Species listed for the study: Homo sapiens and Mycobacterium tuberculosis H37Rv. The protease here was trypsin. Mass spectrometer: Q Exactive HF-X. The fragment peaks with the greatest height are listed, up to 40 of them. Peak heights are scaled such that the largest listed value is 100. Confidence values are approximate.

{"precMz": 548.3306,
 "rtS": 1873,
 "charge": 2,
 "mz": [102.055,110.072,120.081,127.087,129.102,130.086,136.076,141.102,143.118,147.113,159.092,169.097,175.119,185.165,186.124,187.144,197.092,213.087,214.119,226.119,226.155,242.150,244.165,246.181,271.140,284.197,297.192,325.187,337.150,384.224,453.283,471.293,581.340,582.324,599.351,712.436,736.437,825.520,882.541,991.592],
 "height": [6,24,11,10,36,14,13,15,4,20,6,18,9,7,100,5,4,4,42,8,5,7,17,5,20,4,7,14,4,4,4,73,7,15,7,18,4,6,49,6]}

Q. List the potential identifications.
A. NVGLIQPGAVK
Confidence: 0.99
Also possible: n/a

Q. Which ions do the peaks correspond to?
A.
m/z 129.102: y1-18
m/z 130.086: y1-17
m/z 147.113: y1
m/z 186.124: a2
m/z 197.092: b2-17
m/z 214.119: b2
m/z 226.119: int(QP)
m/z 242.150: int(IQ)
m/z 246.181: y2
m/z 271.140: b3
m/z 284.197: int(GLI)
m/z 325.187: int(PGAV)
m/z 384.224: b4
m/z 471.293: y5
m/z 582.324: y6-17
m/z 599.351: y6
m/z 712.436: y7
m/z 825.520: y8
m/z 882.541: y9

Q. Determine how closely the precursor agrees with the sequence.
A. m/z calculated: 548.3297. Resulting error: +1.7 ppm.